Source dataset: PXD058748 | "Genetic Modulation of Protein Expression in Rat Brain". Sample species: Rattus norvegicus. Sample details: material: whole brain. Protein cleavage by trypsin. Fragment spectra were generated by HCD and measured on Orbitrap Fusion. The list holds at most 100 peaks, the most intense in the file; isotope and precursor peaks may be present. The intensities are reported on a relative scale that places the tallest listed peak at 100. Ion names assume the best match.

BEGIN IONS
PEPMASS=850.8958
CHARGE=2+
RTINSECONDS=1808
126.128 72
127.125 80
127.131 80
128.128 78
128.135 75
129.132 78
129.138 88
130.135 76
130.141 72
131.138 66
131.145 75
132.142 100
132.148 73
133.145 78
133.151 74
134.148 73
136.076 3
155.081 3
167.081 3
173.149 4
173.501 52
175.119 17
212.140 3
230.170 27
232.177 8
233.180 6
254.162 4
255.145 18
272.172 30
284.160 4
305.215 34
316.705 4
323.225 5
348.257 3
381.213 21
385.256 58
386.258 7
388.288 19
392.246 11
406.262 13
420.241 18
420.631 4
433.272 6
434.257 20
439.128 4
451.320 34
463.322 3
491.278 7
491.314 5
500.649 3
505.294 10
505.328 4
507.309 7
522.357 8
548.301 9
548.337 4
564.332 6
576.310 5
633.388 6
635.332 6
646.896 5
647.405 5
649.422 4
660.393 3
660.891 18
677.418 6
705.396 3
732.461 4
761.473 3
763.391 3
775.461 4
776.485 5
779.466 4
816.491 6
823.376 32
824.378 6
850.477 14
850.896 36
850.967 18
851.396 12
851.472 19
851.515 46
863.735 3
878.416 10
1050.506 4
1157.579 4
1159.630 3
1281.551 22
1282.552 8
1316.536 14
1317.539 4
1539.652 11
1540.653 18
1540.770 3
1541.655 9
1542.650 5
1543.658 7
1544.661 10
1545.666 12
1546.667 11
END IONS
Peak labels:
reporter: 126.128
reporter: 127.125
reporter: 127.131
reporter: 128.128
reporter: 128.135
reporter: 129.132
reporter: 129.138
reporter: 130.135
reporter: 130.141
reporter: 131.138
reporter: 131.145
reporter: 132.142
reporter: 132.148
reporter: 133.145
reporter: 133.151
reporter: 134.148
Imm-Y: 136.076
y1: 175.119
y2-H2O: 254.162
y2-NH3: 255.145
y2: 272.172
cleaved tag: 305.215
y3: 385.256
y3 isotope: 386.258
a1: 392.246
b1: 420.241
internal DC(cam)Y: 439.128
b2: 491.278
b3: 548.301
b4: 635.332
b5: 763.391
y6: 823.376
y6 isotope: 824.378
parent^2+: 850.896
parent^2+ isotope: 851.396
b6: 878.416
y11: 1281.551
y11 isotope: 1282.552
b9: 1316.536
b9 isotope: 1317.539
ID: (tmtpro)-DAGSQDC(cam)YDIPR
Certainty: 99%
Calculated monoisotopic mass: 1699.7796 Da; Error: -1.5 ppm; Bonds covered: 9 of 11; Measured neutral mass: 1699.777 Da; Residues the ladder does not order: C7-D9